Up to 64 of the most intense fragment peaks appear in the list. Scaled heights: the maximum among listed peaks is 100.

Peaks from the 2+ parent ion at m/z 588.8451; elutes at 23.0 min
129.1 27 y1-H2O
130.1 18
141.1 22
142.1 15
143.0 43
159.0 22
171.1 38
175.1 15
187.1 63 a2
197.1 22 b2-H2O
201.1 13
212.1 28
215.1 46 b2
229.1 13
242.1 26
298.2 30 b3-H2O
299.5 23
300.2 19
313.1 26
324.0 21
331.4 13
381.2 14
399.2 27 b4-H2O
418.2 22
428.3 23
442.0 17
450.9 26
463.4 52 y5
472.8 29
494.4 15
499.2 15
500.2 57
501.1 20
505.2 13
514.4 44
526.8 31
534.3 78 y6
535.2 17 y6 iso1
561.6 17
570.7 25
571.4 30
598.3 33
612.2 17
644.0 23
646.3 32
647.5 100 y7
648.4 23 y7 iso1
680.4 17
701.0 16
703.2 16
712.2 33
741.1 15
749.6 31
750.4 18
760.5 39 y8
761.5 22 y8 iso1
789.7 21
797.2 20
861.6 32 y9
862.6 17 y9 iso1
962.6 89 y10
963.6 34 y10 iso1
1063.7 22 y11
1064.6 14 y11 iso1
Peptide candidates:
* ITTTLIAGTTGK (confidence 0.99)
Modifications: none
Precursor neutral mass: 1175.676 Da
Residues the ladder does not order: G8-K12

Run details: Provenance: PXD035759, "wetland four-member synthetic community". The sample: organism: Ruminiclostridium cellulolyticum + Desulfovibrio vulgaris + Methanospirillum hungatei + Methanosaeta concilii; strain: H10 + Hildenborough + JF-1 + GP6; material: cells (quad-culture cell pellet); medium: modified VM medium with 10 g/L cellulose. The protease used was trypsin. The spectra come from LTQ Orbitrap Elite, and fragmentation was by HCD. The fragment scans are low resolution (about ±0.5 m/z).